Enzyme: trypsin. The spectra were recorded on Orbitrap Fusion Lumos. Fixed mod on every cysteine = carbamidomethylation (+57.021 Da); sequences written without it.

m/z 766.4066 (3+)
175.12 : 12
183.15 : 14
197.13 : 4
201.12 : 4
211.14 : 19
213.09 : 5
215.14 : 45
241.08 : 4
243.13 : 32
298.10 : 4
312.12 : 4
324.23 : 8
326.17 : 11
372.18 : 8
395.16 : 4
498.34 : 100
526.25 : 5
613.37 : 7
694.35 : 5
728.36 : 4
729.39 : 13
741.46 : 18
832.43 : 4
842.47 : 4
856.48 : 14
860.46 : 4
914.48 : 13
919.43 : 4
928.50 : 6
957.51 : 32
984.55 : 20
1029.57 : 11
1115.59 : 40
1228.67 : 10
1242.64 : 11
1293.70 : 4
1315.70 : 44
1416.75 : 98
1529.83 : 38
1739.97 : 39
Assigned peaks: 175.12: y1+ | 498.34: y4+ | 613.37: y5+ | 741.46: y6+ | 856.48: y7+ | 984.55: y8+ | 1115.59: y9+ | 1228.67: y10+ | 1315.70: y11+ | 1416.75: y12+ | 1529.83: y13+ | 1739.97: y15+ | 243.13: b2+ | 372.18: b3+ | 215.14: a2+ | 183.15: internal PL-CO | 201.12: internal SL | 211.14: internal PL | 213.09: internal DP | 324.23: internal PLI | 326.17: internal DPL
Leading candidate: LEEADPLITSLMQDKDPILR
Assignment confidence: 99%
PTMs: none | Molecular formula: C100H169N25O34S | Calculated monoisotopic mass: 2296.1984 Da | Precursor error: -0.2 ppm | Bond coverage: 14 of 19